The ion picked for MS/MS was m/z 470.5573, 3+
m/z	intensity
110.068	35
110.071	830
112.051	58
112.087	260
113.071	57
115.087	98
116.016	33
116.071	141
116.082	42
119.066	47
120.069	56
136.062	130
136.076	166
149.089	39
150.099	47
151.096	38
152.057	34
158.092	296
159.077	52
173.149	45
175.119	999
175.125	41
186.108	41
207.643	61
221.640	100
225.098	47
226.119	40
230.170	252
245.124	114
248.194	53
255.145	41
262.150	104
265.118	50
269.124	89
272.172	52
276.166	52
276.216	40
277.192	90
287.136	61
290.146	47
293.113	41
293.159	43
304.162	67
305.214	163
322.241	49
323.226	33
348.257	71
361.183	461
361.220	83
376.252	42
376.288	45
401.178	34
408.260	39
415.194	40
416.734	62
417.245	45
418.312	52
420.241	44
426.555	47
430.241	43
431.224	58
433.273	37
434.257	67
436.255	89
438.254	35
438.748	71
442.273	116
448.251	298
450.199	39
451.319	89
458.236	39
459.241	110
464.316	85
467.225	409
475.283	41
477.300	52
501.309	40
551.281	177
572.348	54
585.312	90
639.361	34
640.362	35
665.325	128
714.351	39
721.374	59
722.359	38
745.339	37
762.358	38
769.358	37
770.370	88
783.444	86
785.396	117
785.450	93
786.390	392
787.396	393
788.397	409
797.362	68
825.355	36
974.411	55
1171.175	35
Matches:
* [TMTpro]-MDNC[Carbamidomethyl]HSVSR | very high, 99%
Modified residues: a TMTpro tag on the N-terminus and carbamidomethylation on C4
Bond coverage: 8 of 8
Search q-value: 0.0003
Source protein: Histone-lysine N-methyltransferase 2A (KMT2A, Q03164)
Measured neutral mass: 1408.650 Da
Residues whose order the peaks leave open: none
Marked peaks:
m/z 110.071: imm H
m/z 112.087: imm R-NH3
m/z 158.092: y1-NH3
m/z 175.119: y1
m/z 245.124: y2-NH3
m/z 262.150: y2
m/z 293.159: y5²⁺
m/z 305.214: cleaved tag
m/z 361.220: y3
m/z 408.260: a1
m/z 430.241: y4-H2O
m/z 431.224: y4-NH3
m/z 436.255: b1
m/z 448.251: y4
m/z 551.281: b2
m/z 585.312: y5
m/z 665.325: b3
m/z 745.339: y6
m/z 797.362: a4
m/z 825.355: b4
m/z 974.411: y8

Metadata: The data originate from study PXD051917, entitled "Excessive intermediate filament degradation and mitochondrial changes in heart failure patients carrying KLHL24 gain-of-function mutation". The biological material was derived from Homo sapiens. Cleavage enzyme: trypsin. Instrument: Orbitrap Exploris 480 (fragmentation by HCD).